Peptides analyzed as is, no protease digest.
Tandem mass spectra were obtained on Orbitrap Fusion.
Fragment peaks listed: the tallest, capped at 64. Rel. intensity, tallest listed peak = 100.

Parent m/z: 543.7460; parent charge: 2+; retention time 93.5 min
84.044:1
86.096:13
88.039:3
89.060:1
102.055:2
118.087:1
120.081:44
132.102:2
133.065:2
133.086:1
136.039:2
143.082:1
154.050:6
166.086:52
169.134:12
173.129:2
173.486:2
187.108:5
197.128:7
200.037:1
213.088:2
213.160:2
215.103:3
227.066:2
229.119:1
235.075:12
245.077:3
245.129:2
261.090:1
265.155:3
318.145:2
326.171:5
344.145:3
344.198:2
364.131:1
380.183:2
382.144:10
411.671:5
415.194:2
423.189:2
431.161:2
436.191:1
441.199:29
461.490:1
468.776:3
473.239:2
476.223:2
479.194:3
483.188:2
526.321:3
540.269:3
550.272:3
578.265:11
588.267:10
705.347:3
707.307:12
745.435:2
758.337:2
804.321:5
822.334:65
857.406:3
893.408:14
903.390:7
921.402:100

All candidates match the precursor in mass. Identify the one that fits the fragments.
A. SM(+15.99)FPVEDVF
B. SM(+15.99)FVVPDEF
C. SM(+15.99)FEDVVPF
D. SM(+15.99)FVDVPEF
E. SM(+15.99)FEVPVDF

A, i.e. SM(+15.99)FPVEDVF. b and y ions matched in the spectrum: 11 for A, 5 for B, 5 for C, 5 for D and 7 for E.

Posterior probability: 99%
Labelled peaks: 921.402 [b_8], 822.334 [b_7], 166.086 [y_1], 120.081 [imm(F)], 441.199 [internal-PVED], 893.408 [a_8], 235.075 [b_2], 169.134 [internal-PV-28], 707.307 [b_6], 578.265 [b_5], 382.144 [b_3], 903.390 [b_8-18], 197.128 [internal-PV], 187.108 [internal-DV-28], 326.171 [internal-PVE], 804.321 [b_7-18], 705.347 [y_6], 245.077 [internal-ED], 857.406 [b_8-64], 265.155 [y_2], 215.103 [internal-DV], 88.039 [imm(D)], 550.272 [a_5], 479.194 [b_4], 540.269 [internal-PVEDV], 344.145 [internal-VED], 245.129 [internal-FP], 102.055 [imm(E)], 758.337 [b_7-64], 344.198 [internal-FPV], 318.145 [b_3-64], 227.066 [internal-ED-18], 473.239 [internal-FPVE], 380.183 [y_3], 229.119 [internal-VE], 364.131 [b_3-18], 84.044 [imm(E-18)]